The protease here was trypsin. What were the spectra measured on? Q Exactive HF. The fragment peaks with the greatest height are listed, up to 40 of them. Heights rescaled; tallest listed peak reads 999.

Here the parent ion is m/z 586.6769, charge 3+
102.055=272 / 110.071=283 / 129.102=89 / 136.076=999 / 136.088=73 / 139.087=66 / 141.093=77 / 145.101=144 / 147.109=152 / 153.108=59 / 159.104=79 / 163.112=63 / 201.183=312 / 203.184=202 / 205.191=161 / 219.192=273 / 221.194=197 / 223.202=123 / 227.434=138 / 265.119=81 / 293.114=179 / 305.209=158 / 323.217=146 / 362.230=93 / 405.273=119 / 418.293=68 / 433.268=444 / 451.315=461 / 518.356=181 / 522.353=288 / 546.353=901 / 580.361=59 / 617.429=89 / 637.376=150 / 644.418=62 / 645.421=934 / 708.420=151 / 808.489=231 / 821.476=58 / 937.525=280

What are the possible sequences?
1. (+304.21)-GALVYELADAK(+304.21) [99%]

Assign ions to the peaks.
ion	m/z
E immonium	102.055
Y immonium	136.076
int YE-CO	265.119
int YE	293.114
intact tag	305.209
b1	362.230
a2	405.273
b2	433.268
y1	451.315
a3	518.356
y2	522.353
b3	546.353
a4	617.429
y3	637.376
b4	645.421
y4	708.420
b5	808.489
b6	937.525

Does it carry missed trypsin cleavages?
Count: 0.

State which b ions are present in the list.
b1, b2, b3, b4, b5 and b6.

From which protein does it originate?
Glutamate carboxypeptidase 2 (NAALAD2, A0A452EZU6), residues 576 to 586 (shared; other genes: 1).

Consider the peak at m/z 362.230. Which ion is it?
Peak m/z 362.230 -> b1: the first residue (G), charge 1+.